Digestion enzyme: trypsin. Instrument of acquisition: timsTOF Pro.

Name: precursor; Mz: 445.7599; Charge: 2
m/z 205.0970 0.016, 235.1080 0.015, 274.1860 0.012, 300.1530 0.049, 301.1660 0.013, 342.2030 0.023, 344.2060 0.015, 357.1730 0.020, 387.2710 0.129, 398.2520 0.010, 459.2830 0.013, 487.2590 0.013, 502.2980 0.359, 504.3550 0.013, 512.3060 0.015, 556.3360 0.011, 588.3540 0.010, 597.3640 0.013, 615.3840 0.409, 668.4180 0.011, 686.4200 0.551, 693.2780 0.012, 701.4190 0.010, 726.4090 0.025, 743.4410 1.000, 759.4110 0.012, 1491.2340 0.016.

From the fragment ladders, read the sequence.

Charge 2+ and m/z 445.7599 put the neutral mass of the precursor at 889.505 Da.

The y ladder begins at 19.018 (water plus a proton) and is read from the C-terminus:
y2 274.1860: +255.1682 = possibly R + V
y3 387.2710: +113.0850 = L/I
y4 502.2980: +115.0270 = D
y5 615.3840: +113.0860 = L/I
y6 686.4200: +71.0360 = A
y7 743.4410: +57.0210 = G
From the last y ion up to MH+: 147.07 = F

That gives FGALDL[255.1682]; these steps do not settle the rest. Mass does not tell L from I, so L stands for either.

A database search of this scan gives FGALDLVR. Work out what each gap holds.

VR accounts for the 255.1682 gap (calc. 255.170).
Total: 889.502 Da calculated, 889.505 Da from the precursor.

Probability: 0.99
Annotated peaks: 274.1860 -> y(2); 387.2710 -> y(3); 502.2980 -> y(4); 615.3840 -> y(5); 686.4200 -> y(6); 743.4410 -> y(7); 205.0970 -> b(2); 726.4090 -> y(7)-NH3; 300.1530 -> int(ALD); 342.2030 -> int(LDL)